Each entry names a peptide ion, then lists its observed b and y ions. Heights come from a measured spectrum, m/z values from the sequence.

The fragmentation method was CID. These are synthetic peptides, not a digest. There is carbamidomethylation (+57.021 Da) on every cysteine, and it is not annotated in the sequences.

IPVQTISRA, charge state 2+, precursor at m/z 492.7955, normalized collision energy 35
871.500=100 "y8"
774.447=200 "y7"
675.378=330 "y6"
652.403=30 "b6"
547.320=280 "y5"
539.319=40 "b5"
448.272=120 "b8(2+)"
446.272=110 "y4"
438.271=50 "b4"
436.253=999 "y8(2+)"
387.727=20 "y7(2+)"
338.193=20 "y6(2+)"
333.188=60 "y3"
310.213=30 "b3"
246.156=20 "y2"
211.144=60 "b2"

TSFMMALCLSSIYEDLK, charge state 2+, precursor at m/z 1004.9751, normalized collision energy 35
1862.837=50 "b16"
1749.753=50 "b15"
1673.795=30 "y14"
1634.726=50 "b14"
1542.754=110 "y13"
1505.684=80 "b13"
1411.714=350 "y12"
1342.620=130 "b12"
1340.677=420 "y11"
1229.536=160 "b11"
1227.593=999 "y10"
1142.504=210 "b10"
1067.562=470 "y9"
1055.472=230 "b9"
954.478=939 "y8"
942.388=140 "b8"
910.935=50 "y15(2+)"
867.446=669 "y7"
837.401=40 "y14(2+)"
782.358=220 "b7"
780.414=220 "y6"
771.881=10 "y13(2+)"
706.361=20 "y12(2+)"
670.842=30 "y11(2+)"
669.273=120 "b6"
667.330=719 "y5"
598.236=60 "b5"
504.266=150 "y4"
467.196=30 "b4"
375.224=90 "y3"
336.155=30 "b3"

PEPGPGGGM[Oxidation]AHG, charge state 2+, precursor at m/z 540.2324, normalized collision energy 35
853.362=440 "y10"
756.309=10 "y9"
699.288=30 "y8"
502.716=60 "b11(2+)"
491.706=10 "y11(2+)"
488.192=20 "y5"
427.185=999 "y10(2+)"
381.177=10 "b4"
378.658=20 "y9(2+)"
350.148=40 "y8(2+)"
227.103=110 "b2"

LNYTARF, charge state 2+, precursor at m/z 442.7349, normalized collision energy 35
771.378=80 "y6"
719.383=80 "b6"
657.336=999 "y5"
563.282=10 "b5"
494.272=290 "y4"
492.245=50 "b4"
393.224=210 "y3"
391.198=150 "b3"
386.193=40 "y6(2+)"
360.195=100 "b6(2+)"
329.171=80 "y5(2+)"
322.187=280 "y2"
228.134=440 "b2"
166.086=90 "y1"

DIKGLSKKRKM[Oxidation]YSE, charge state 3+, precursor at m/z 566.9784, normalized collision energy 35
776.437=89 "b13(2+)"
742.446=36 "b7"
735.909=999 "y12(2+)"
732.921=71 "b12(2+)"
671.861=749 "y11(2+)"
651.390=18 "b11(2+)"
643.350=89 "y10(2+)"
586.808=36 "y9(2+)"
577.872=36 "b10(2+)"
545.191=36 "y4"
543.292=18 "y8(2+)"
513.825=18 "b9(2+)"
229.118=18 "b2"

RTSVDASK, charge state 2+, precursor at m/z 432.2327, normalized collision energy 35
717.353=223 "b7"
707.357=71 "y7"
630.321=129 "b6"
606.309=35 "y6"
559.283=858 "b5"
444.257=47 "b4"
420.209=153 "y4"
359.180=47 "b7(2+)"
354.182=999 "y7(2+)"
315.664=35 "b6(2+)"
305.182=458 "y3"
258.156=59 "b2"
234.145=129 "y2"
147.113=118 "y1"

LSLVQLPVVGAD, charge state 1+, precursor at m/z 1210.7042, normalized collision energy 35
1097.620=20 "y11"
1077.667=649 "b11"
1010.588=20 "y10"
1006.630=230 "b10"
949.608=999 "b9"
897.504=30 "y9"
850.540=320 "b8"
798.436=110 "y8"
751.471=30 "b7"
670.377=170 "y7"
654.419=170 "b6"
557.293=549 "y6"
541.334=40 "b5"
361.172=10 "y4"